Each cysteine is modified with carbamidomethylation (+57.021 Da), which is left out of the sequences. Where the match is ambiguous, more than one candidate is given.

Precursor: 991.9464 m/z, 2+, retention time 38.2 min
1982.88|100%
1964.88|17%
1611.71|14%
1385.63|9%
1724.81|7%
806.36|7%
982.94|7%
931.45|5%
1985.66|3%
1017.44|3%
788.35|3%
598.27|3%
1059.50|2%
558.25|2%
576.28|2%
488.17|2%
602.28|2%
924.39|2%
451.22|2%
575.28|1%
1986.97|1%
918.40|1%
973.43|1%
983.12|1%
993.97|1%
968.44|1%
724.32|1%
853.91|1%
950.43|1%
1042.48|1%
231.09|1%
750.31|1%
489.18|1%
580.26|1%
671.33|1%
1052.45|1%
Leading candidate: EELPEPNDQPYINHCK (prob. 90%)
Modified residues: only the fixed ones; Explained intensity: 78%; Cleavages seen: 7 of 15; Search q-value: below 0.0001; Order not fixed by the main ion series: P4-E5, P6-D8, P10-Y11, N13-K16
Labelled peaks: y4 at 558.25, y5 at 671.33, y7 at 931.45, y8 at 1059.50, y11 at 1385.63, y13 at 1611.71, y13++ at 806.36, y14 at 1724.81, b5 at 598.27, b8 at 924.39, b9 at 1052.45, y8-NH3 at 1042.48, y14-H2O++ at 853.91, b4-H2O at 451.22, b5-H2O at 580.26, parent-H2O++ at 982.94, parent at 1982.88

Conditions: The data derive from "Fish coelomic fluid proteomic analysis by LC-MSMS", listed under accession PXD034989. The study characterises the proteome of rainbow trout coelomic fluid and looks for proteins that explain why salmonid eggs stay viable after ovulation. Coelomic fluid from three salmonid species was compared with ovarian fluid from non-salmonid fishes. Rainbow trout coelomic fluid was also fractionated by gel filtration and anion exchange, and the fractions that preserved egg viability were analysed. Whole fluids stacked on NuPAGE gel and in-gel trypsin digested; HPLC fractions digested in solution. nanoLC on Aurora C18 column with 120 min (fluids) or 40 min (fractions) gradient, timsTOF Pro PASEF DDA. For digestion, trypsin was used. The experiment used timsTOF Pro as its mass spectrometer.